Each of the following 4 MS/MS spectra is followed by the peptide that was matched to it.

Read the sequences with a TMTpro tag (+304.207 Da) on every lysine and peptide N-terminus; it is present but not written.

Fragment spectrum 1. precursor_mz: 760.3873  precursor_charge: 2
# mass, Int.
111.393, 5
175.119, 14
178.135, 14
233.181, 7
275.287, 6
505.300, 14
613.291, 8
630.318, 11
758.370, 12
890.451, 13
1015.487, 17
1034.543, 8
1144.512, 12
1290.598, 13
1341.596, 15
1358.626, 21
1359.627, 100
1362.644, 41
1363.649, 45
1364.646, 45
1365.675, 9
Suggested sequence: AEAGEQPGTAER
Certainty: 0.90
Other possibilities: none found
Precursor error: +0.1 ppm; Intensity explained: 24%; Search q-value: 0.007; From protein: Ribosomal RNA processing protein 1 homolog A (RRP1, P56182); Protein's organism: Homo sapiens; Precursor neutral mass: 1518.760 Da
Assigned peaks: 175.119 y1, 505.300 b2, 613.291 y6-17, 630.318 y6, 758.370 y7, 890.451 b6, 1015.487 y10, 1144.512 y11

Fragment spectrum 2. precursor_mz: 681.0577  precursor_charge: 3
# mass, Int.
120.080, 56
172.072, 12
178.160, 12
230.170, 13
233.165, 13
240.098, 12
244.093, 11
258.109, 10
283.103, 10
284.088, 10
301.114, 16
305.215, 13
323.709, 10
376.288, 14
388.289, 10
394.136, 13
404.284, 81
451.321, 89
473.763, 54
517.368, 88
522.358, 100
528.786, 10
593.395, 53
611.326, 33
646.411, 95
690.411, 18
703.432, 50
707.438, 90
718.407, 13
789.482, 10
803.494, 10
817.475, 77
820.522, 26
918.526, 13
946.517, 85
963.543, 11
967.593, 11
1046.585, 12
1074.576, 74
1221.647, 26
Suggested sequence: VLEGNEQFINAAK
Certainty: 0.99
Other possibilities: none found
Precursor error: +0.6 ppm; Intensity explained: 85%; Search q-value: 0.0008; Precursor neutral mass: 2040.151 Da
Assigned peaks: 120.080 imm. F, 172.072 internal GN, 240.098 internal EQ-18, 244.093 internal NE, 258.109 internal EQ, 283.103 internal EGN-18, 301.114 internal EGN, 305.215 whole tag, 376.288 a1, 404.284 b1, 451.321 y1, 517.368 b2, 522.358 y2, 593.395 y3, 646.411 b3, 690.411 y4-17, 703.432 b4, 707.438 y4, 789.482 a5, 803.494 y5-17, 817.475 b5, 820.522 y5, 918.526 a6, 946.517 b6, 967.593 y6, 1046.585 a7, 1074.576 b7, 1221.647 b8

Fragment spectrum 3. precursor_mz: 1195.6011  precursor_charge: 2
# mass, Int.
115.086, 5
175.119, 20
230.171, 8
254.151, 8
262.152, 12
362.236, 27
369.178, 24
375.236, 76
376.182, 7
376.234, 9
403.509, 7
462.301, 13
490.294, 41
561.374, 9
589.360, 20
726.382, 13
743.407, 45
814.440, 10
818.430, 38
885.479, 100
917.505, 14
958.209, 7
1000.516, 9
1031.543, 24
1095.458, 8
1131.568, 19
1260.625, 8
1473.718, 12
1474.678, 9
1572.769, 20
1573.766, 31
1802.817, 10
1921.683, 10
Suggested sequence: GQVGGDVNVEMDAAPGVDLSR
Certainty: 0.99
Other possibilities: none found
Precursor error: +0.3 ppm; Intensity explained: 84%; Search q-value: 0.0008; From protein: Keratin, type I cytoskeletal 14 (KRT14, P02533); Protein's organism: Homo sapiens; Precursor neutral mass: 2389.188 Da
Assigned peaks: 175.119 y1, 254.151 internal PGV, 262.152 y2, 362.236 b1, 369.178 internal PGVD, 375.236 y3, 462.301 a2, 490.294 b2, 561.374 a3, 589.360 b3, 726.382 y7-17, 743.407 y7, 814.440 y8, 818.430 b6, 885.479 y9, 917.505 b7, 1000.516 y10, 1031.543 b8, 1473.718 y14, 1572.769 y15, 1573.766 y15 M+1

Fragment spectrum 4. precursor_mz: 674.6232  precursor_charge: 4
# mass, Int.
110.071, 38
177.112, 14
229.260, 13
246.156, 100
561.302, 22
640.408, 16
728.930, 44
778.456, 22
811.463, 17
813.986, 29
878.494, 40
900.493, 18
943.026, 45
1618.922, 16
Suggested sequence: NDLLQRLDALVAEEHLTVDAR
Certainty: 0.90
Other possibilities: none found
Precursor error: +0.4 ppm; Intensity explained: 78%; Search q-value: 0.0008; From protein: ADP-sugar pyrophosphatase (NUDT5, Q9UKK9); Protein's organism: Homo sapiens; Precursor neutral mass: 2694.464 Da
Assigned peaks: 110.071 imm. H, 246.156 y2, 561.302 y5, 728.930 b10^2+, 778.456 b11^2+, 813.986 b12^2+, 878.494 b13^2+, 943.026 b14^2+

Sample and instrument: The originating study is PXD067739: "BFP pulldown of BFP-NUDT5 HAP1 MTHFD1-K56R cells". Sample organism: Homo sapiens. Conditions of this sample: strain: HAP1; material: cells; genotype: MTHFD1 K56R; extract: BFP pulldown. Enzymatic digestion was performed using trypsin. Mass spectrometer Orbitrap Fusion Lumos, fragmentation HCD.